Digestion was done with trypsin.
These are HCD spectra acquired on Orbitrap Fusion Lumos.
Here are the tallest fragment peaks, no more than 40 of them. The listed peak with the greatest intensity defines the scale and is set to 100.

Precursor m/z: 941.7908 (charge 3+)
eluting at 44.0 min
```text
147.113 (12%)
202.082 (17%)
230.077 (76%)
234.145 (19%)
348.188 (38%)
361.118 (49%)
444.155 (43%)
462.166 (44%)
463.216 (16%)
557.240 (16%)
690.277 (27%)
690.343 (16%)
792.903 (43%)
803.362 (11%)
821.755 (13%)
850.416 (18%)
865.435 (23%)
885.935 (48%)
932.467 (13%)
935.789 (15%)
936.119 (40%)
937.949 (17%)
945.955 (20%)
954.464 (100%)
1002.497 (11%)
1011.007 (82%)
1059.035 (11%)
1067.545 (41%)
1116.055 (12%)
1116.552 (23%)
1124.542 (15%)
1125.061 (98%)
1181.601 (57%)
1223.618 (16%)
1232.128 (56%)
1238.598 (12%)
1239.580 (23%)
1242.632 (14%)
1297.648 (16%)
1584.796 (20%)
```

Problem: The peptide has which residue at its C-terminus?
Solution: Lysine, i.e. K.

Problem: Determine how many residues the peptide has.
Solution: 25 amino acid residues.

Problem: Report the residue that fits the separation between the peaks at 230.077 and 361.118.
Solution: The separation is 131.041, consistent with methionine (M) at residue mass 131.040.

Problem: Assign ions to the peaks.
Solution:
ion	m/z
y1 +K	147.113
y2 +S	234.145
y3 +N	348.188
y4 +D	463.216
y6 +NL	690.343
y8 +LE	932.467
y11 +PNV	1242.632
y14 +GER	1584.796
y14^2	792.903
y15^2 +D	850.416
y16^2 +A	885.935
y17^2 +H	954.464
y18^2 +L	1011.007
y19^2 +I	1067.545
y20^2 +D	1125.061
y21^2 +I	1181.601
y22^2 +T	1232.128
y22^3	821.755
y23^2 +M	1297.648
y23^3	865.435
b2 +ND	230.077
b3 +M	361.118
b4 +T	462.166
b6 +ID	690.277
b7 +I	803.362
b10 +LHA	1124.542
b22^2	1238.598
y17-NH3^2	945.955
y18-NH3^2	1002.497
y19-NH3^2	1059.035
y20-H2O^2	1116.055
y20-NH3^2	1116.552
y22-NH3^2	1223.618
b4-H2O	444.155
b5-H2O	557.240
a2	202.082
p-H2O^3	935.789
p-NH3^3	936.119

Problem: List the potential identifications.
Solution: NDMTIDILHADGERPNVLENLDNSK (firm, 99%)